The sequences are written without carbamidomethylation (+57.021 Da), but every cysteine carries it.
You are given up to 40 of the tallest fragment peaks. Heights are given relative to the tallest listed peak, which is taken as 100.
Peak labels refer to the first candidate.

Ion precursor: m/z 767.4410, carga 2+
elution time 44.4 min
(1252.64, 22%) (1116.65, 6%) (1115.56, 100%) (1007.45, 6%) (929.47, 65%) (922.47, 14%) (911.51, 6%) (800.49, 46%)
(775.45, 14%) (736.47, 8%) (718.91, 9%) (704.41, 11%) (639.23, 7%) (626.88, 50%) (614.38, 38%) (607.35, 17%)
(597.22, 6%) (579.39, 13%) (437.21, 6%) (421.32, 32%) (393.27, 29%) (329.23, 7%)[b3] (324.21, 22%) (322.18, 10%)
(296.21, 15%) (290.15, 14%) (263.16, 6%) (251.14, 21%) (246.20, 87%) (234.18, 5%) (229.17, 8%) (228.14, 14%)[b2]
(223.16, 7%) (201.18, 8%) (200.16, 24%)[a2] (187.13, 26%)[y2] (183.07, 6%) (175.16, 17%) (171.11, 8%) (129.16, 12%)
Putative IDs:
1) NLTGGIVALHAATKPA - possible
Observed mass: 1532.867 Da

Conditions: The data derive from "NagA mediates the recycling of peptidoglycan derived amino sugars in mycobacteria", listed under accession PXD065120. Sample from Mycolicibacterium smegmatis. Protease used: trypsin. Spectra were acquired on Orbitrap Fusion. Expect fragment mass errors of up to 0.5 m/z.